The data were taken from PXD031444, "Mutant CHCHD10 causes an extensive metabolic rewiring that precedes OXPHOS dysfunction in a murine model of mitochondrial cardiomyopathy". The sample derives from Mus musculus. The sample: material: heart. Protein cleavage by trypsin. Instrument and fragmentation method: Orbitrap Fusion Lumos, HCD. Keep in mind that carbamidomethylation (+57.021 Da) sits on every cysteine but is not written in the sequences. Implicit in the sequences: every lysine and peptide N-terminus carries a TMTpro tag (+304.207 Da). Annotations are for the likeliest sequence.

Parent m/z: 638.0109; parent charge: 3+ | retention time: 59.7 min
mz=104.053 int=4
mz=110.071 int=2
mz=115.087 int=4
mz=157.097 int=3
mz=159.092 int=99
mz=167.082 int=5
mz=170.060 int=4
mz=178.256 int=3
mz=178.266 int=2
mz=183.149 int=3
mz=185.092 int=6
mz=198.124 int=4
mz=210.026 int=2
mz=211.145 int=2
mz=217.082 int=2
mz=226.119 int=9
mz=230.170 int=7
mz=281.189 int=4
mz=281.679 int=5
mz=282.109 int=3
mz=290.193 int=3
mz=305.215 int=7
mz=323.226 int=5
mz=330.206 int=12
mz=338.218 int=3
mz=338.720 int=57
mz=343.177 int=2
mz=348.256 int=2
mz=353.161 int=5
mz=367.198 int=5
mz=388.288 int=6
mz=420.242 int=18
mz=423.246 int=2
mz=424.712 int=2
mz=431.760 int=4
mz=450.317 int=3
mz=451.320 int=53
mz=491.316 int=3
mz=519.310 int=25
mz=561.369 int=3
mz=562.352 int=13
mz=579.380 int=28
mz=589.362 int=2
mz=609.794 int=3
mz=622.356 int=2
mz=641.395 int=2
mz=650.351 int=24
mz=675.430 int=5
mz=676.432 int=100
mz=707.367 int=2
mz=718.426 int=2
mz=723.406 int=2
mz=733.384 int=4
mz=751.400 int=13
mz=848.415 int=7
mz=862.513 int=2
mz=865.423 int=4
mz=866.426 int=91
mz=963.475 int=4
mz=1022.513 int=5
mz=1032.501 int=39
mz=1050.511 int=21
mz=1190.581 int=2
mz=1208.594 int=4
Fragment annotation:
451.32,y1
579.38,y2
290.19,y2++
676.43,y3
338.72,y3++
862.51,y4
431.76,y4++
420.24,b1
519.31,b2
650.35,b3
751.40,b4
866.43,b5
963.48,b6
1050.51,b7
561.37,y2-H2O
562.35,y2-NH3
281.68,y2-NH3++
330.21,y3-NH3++
423.25,y4-NH3++
733.38,b4-H2O
848.42,b5-H2O
1032.50,b7-H2O
491.32,a2
622.36,a3
723.41,a4
1022.51,a7
157.10,int. PS-CO
167.08,int. PS-H2O
185.09,int. PS
198.12,int. PQ-CO
217.08,int. TD
226.12,int. PQ
104.05,immonium M
159.09,immonium W
305.22,intact tag
Likeliest peptide: DVMTDPSWPQK
Confidence in the match: 0.99
Molecular formula: C73[13C]14H136N16[15N]4O25S; Precursor mass error: +2.7 ppm; Intensity explained: 88%; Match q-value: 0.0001; Taxon: Mus musculus; Neutral mass: 1911.011 Da